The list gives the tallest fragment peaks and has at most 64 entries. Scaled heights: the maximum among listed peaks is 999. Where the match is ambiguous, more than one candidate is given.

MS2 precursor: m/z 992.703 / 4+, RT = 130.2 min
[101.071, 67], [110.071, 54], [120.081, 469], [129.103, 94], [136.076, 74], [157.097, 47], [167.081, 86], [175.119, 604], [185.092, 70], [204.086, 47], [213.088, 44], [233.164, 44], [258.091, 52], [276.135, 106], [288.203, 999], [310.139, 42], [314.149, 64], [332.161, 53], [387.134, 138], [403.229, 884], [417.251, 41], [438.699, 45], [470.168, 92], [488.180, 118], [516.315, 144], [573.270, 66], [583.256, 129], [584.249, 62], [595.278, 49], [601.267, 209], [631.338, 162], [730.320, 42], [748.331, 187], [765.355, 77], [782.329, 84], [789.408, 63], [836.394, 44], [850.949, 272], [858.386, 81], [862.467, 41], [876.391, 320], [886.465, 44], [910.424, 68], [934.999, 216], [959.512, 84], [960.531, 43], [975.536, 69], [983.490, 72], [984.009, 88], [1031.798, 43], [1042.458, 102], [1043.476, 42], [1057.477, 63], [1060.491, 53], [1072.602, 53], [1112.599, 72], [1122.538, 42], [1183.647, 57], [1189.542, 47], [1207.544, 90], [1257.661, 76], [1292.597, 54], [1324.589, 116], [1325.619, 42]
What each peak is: 175.12 = y1, 288.20 = y2, 403.23 = y3, 516.32 = y4, 631.34 = y5, 782.33 = y6, 910.42 = y7, 1057.48 = y8, 1122.54 = y19^2, 1324.59 = y23^2, 258.09 = b2, 387.13 = b3, 488.18 = b4, 601.27 = b5, 748.33 = b6, 876.39 = b7, 1060.49 = b9, 1207.54 = b10, 470.17 = b4-H2O, 583.26 = b5-H2O, 730.32 = b6-H2O, 858.39 = b7-H2O, 1042.46 = b9-H2O, 1189.54 = b10-H2O, 1043.48 = b19-NH3^2, 573.27 = a5, 157.10 = internal-PS-CO, 167.08 = internal-PS-H2O, 185.09 = internal-PS, 276.14 = internal-FQ, 314.15 = internal-PSF-H2O, 332.16 = internal-PSF, 101.07 = imm Q, 110.07 = imm H, 120.08 = imm F, 136.08 = imm Y
Interpretation: C[+57.0215]PETLFQPSFIGMESAGIHETTYNSIM[+15.9949]KC[+47.9847]DIDIR - likely; else C[+57.0215]PETLFQPSFIGM[+15.9949]ESAGIHETTYNSIMKC[+47.9847]DIDIR - long shot
Measured neutral mass: 3966.783 Da

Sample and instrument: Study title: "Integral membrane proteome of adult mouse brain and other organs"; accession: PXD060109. In terms of species, the sample is from Mus musculus. Sample details: genotype: wild type; material: bladder; extract: integral membrane fraction (carbonate-extracted); time: adult. Peptides were generated by digestion with trypsin.